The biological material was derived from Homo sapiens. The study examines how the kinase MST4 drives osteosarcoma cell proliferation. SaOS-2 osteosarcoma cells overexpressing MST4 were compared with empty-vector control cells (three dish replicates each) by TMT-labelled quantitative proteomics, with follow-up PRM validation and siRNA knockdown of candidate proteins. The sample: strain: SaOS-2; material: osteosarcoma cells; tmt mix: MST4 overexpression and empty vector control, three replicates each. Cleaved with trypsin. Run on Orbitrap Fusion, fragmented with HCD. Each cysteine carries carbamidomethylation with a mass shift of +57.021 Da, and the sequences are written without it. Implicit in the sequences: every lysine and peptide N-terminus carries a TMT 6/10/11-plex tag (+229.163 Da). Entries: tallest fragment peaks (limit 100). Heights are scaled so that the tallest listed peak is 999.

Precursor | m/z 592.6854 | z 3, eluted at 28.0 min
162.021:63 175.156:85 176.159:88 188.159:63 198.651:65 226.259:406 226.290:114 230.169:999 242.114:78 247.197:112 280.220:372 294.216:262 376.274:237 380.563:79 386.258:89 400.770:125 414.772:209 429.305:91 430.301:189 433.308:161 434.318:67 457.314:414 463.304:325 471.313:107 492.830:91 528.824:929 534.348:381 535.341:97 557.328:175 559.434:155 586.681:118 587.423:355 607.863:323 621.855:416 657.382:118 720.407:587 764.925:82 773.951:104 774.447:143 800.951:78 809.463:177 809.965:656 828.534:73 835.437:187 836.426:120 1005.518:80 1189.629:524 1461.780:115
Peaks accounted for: 376.274 is y1 | 463.304 is y2 | 534.348 is y3 | 720.407 is y5 | 835.437 is y6 | 1189.629 is y10 | 587.423 is b1 | 294.216 is b1²⁺ | 386.258 is b3²⁺ | 828.534 is b4 | 414.772 is b4²⁺ | 471.313 is b5²⁺ | 528.824 is b6²⁺ | 557.328 is b7²⁺ | 621.855 is b8²⁺ | 657.382 is b9²⁺ | 559.434 is a1 | 586.681 is p-H2O³⁺ | 242.114 is internal PSG | 230.169 is tag ion
Putative peptide: KPSGLN[Deamidated]GEASK
Confidence: very high, 99%
Molecular formula: C69[13C]12H137N16[15N]3O24
Calculated mass: 1775.0397 Da
Bonds covered: 9 of 10
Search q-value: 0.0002
Order taken from the database: P2-S3